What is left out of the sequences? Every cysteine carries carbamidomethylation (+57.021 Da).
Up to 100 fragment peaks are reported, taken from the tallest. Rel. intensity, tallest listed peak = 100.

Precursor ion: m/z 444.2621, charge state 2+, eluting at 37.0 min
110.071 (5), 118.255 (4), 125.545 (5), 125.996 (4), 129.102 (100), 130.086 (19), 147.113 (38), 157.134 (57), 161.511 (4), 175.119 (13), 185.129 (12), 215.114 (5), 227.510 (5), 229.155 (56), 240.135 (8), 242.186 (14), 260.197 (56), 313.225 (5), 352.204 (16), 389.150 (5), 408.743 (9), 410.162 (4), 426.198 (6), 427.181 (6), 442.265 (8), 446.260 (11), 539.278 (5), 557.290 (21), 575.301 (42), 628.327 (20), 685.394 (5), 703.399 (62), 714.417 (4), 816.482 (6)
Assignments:
- 129.102: y1-18
- 703.399: y6
- 157.134: a2
- 260.197: y2
- 575.301: y5
- 147.113: y1
- 557.290: y5-18
- 628.327: b6
- 130.086: y1-17
- 352.204: y6(2+)
- 242.186: y2-18
- 185.129: b2
- 446.260: y4
- 408.743: y7(2+)
- 442.265: b4
- 816.482: y7
- 685.394: y6-18
- 313.225: b3
Candidate peptides: {"ALKEADLK": "99%"}
Calculated monoisotopic mass: 886.5124 Da | Explained intensity: 78% | From protein: Alcohol dehydrogenase 3, mitochondrial (ADH3, P07246) | Position in protein: 189-196

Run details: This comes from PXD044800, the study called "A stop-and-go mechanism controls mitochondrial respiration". Derived from Saccharomyces cerevisiae. Conditions of this sample: material: mitochondria. Protein digestion was performed with trypsin. MS instrument: Orbitrap Exploris 480.